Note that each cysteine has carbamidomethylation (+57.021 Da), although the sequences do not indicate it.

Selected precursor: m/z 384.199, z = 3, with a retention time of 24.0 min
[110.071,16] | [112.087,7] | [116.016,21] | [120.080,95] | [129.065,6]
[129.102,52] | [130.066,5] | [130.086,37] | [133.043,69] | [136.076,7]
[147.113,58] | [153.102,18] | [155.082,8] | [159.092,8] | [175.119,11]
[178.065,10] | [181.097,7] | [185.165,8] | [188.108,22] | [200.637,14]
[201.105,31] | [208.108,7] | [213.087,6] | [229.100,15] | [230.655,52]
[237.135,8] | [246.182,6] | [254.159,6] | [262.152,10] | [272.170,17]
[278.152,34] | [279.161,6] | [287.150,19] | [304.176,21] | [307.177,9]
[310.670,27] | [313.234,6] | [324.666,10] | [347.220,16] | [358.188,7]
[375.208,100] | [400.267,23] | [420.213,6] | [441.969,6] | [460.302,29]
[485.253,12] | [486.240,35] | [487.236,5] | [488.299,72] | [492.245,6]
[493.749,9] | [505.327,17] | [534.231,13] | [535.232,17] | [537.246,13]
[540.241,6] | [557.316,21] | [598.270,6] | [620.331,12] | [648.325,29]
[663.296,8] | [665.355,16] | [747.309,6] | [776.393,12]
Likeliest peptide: FRALCQPMK (high, 99%)
Chemical formula: C50H83N15O12S2 | Monoisotopic mass: 1149.5787 Da | Bond coverage: 7 of 8 | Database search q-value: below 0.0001 | From protein: Spectrin beta chain (Sptbn2, Q68FG2)
Peak identities: 112.087 is imm. R-NH3, 120.080 is imm. F, 129.102 is y1-H2O, 130.086 is y1-NH3, 133.043 is imm. C(cam), 147.113 is y1, 188.108 is b3 2+, 201.105 is internal PM-CO, 229.100 is internal PM, 278.152 is y2, 287.150 is b2-NH3, 304.176 is b2, 324.666 is b5 2+, 347.220 is a3, 358.188 is b3-NH3, 375.208 is b3, 460.302 is a4, 485.253 is y4-H2O, 486.240 is y4-NH3, 488.299 is b4, 493.749 is y8-NH3 2+, 620.331 is a5, 648.325 is b5, 663.296 is y5, 776.393 is b6

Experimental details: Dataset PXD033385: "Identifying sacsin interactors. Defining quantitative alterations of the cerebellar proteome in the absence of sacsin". The study's record names Homo sapiens and Mus musculus. Recorded for this sample: strain: C57BL/6; material: cerebellum; genotype: wild type; extract: whole tissue lysate (8 M urea); method: Orbitrap Exploris 480. Protease for the digest: trypsin. Acquired with HCD fragmentation.